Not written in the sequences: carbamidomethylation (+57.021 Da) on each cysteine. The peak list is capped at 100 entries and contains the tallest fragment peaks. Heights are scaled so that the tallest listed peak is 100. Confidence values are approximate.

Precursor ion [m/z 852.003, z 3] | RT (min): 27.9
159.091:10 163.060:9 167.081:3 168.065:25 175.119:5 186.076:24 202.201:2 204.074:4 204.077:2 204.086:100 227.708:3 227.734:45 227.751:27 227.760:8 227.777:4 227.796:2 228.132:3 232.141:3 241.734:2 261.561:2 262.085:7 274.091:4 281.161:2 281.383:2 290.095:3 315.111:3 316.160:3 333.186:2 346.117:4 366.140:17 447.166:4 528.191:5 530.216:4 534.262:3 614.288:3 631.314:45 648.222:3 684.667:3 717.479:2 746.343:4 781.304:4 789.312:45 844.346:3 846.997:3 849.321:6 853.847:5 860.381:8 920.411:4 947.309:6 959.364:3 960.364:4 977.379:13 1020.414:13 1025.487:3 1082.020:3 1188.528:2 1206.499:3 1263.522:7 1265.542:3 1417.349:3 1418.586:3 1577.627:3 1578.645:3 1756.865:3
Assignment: TCGQCLEQPGCGWCNDPSNTGR, probability 99%
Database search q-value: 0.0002 | Order not shown by the fragments: T1-C2, G3-Q4, C5-E7, P9-C11, S18-N19
Labelled peaks:
159.091  imm(W)
175.119  y1
232.141  y2
262.085  b2
315.111  internal PGC
316.160  y6(2+)
333.186  y3
346.117  internal CGQ
447.166  b4
534.262  y5
614.288  y6-17
631.314  y6
746.343  y7
789.312  y14(2+)
844.346  y15-18(2+)
849.321  b7
860.381  y8
959.364  b8-18
960.364  b8-18 13C
977.379  b8
1020.414  y9
1206.499  y10
1263.522  y11
1577.627  y14

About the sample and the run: The protein sample was treated with trypsin for digestion. Fragment ions were generated by HCD.